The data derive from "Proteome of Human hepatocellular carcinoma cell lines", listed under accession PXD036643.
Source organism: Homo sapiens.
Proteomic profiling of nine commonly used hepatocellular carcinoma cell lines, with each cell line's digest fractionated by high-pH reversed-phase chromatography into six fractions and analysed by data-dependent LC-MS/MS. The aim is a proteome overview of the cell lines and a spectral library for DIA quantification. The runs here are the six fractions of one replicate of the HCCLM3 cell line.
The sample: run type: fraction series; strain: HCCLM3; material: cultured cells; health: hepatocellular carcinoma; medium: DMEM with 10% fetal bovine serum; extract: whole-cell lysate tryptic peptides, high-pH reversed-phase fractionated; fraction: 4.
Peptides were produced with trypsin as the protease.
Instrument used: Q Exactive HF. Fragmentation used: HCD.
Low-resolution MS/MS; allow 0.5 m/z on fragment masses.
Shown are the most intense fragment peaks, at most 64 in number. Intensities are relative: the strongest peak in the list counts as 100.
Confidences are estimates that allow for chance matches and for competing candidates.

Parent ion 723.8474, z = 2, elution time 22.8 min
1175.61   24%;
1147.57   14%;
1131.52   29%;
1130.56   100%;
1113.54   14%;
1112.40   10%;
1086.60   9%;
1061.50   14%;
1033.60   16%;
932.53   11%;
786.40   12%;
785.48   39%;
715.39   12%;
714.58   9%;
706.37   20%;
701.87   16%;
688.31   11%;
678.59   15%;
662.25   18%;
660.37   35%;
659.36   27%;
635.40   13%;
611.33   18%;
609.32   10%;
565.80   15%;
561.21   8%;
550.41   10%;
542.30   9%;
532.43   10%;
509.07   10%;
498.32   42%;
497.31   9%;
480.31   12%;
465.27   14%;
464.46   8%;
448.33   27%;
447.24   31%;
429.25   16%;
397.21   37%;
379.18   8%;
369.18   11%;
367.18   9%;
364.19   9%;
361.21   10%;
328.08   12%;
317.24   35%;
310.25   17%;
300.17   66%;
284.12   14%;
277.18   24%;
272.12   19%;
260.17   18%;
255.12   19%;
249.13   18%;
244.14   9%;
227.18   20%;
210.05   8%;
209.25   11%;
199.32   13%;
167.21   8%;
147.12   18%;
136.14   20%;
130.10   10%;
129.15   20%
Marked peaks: y2 at 272.12; y6 at 688.31; y7 at 785.48; y8 at 932.53; y9 at 1033.60; y10 at 1130.56; y10++ at 565.80; b2 at 317.24; b5 at 662.25; b9 at 1061.50; b10 at 1175.61; y2-NH3 at 255.12; y3-NH3 at 369.18; y10-NH3 at 1113.54; b2-NH3 at 300.17; b3-NH3 at 397.21; b4-H2O at 497.31; b4-NH3 at 498.32; y7 isotope at 786.40; y10 isotope at 1131.52
Ranking:
- C(cam)RPTFPTSNNPR, probability 99%
Modifications: carbamidomethylation on C1 | Elemental formula: C60H95N21O19S | Error: -2.2 ppm | Share of listed intensity explained: 46% | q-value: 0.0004 | Protein: Roundabout homolog 1 (ROBO1, Q9Y6N7) | Position in protein: 1588-1599 | Measured neutral mass: 1445.680 Da | Peptide ends: one end was not made by the enzyme